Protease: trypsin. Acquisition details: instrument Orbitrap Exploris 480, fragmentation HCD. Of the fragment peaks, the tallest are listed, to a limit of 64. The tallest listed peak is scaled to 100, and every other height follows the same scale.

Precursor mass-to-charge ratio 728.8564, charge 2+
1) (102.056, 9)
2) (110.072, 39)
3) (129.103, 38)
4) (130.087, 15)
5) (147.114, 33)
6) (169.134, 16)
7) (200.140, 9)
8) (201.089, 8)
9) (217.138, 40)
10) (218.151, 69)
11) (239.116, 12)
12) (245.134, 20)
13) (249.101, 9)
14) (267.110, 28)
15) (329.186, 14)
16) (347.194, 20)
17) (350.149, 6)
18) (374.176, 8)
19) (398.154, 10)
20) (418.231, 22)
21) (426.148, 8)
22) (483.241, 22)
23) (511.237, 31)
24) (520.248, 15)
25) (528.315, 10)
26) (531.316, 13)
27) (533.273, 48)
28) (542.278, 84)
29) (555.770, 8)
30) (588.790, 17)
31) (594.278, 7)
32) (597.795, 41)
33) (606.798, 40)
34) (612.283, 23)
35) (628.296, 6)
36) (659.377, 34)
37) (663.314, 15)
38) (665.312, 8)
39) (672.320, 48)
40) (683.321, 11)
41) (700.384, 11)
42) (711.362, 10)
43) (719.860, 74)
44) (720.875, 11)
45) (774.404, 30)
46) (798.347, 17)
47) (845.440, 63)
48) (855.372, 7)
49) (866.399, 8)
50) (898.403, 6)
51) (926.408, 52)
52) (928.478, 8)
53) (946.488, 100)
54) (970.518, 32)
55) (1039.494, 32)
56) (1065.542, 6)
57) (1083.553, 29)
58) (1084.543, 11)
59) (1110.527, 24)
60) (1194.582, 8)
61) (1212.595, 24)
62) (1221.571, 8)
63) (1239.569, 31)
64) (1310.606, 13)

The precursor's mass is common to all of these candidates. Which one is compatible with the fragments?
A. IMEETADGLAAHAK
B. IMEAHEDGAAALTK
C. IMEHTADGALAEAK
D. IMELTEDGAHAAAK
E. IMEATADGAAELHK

(C)
How many b and y ions match? 11 for A, 9 for B, 28 for C, 11 for D and 9 for E.

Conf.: 0.90
Peak annotations: 946.488: y10 | 542.278: y11++ | 719.860: prec-H2O++ | 218.151: y2 | 845.440: y9 | 926.408: b9 | 533.273: y11-H2O++ | 672.320: y13++ | 597.795: y12-H2O++ | 606.798: y12++ | 217.138: a2 | 110.072: Imm-H | 129.103: y1-H2O | 659.377: y7 | 147.114: y1 | 1039.494: b10 | 511.237: b4 | 1239.569: b12 | 774.404: y8 | 1083.553: y11 | 267.110: internal-EH | 1110.527: b11 | 1212.595: y12 | 612.283: b5 | 418.231: y4 | 483.241: a4 | 245.134: b2 | 347.194: y3 | 798.347: b7 | 663.314: y13-H2O++ | 130.087: y1-NH3 | 520.248: b10++ | 329.186: y3-H2O | 1310.606: b13 | 531.316: y5 | 239.116: internal-HT | 683.321: b6 | 398.154: internal-MEH | 200.140: y2-H2O | 249.101: internal-EH-H2O | 102.056: Imm-E | 665.312: b6-H2O | 928.478: y10-H2O | 201.089: internal-AE | 555.770: b11++ | 1221.571: b12-H2O | 1194.582: y12-H2O | 374.176: b3 | 855.372: b8 | 594.278: b5-H2O | 1065.542: y11-H2O